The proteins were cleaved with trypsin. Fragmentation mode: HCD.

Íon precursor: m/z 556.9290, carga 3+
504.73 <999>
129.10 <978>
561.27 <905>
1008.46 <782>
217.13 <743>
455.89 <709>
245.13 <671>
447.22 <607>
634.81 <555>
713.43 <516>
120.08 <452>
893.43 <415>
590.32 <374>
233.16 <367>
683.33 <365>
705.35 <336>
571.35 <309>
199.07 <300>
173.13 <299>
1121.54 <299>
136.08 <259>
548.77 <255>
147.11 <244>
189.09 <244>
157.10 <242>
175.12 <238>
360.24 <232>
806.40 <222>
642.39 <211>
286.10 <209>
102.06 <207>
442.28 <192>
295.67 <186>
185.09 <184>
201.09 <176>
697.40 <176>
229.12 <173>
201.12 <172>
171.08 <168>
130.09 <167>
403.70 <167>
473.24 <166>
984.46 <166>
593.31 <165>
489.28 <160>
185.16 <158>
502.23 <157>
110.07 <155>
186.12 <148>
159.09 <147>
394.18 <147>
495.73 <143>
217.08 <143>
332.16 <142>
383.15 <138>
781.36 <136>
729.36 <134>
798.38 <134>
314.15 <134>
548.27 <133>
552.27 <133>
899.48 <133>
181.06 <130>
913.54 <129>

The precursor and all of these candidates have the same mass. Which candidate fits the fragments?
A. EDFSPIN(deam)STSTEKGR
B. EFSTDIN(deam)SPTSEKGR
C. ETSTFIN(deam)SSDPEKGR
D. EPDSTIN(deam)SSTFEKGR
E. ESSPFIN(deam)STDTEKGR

Best fit: E
Match counts for b and y ions: 5 for A, 3 for B, 5 for C, 3 for D and 17 for E.

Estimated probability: 0.99
Fragment matches: 102.06: a1 | 120.08: F immonium | 157.10: int SP-CO | 175.12: y1 | 185.09: int SP | 186.12: int KG | 189.09: a2 | 199.07: b2-H2O | 201.12: int IN(deam)-CO | 217.08: b2 | 217.13: int PF-CO | 229.12: int IN(deam) | 245.13: int PF | 286.10: b3-H2O | 295.67: y5^2 | 314.15: int SPF-H2O | 332.16: int SPF | 360.24: y3 | 403.70: y7^2 | 447.22: y8^2 | 455.89: y12^3 | 473.24: int PFIN(deam) | 489.28: y4 | 495.73: y9-H2O^2 | 504.73: y9^2 | 552.27: y10-H2O^2 | 561.27: y10^2 | 590.32: y5 | 634.81: y11^2 | 683.33: y12^2 | 705.35: y6 | 806.40: y7 | 893.43: y8 | 1008.46: y9 | 1121.54: y10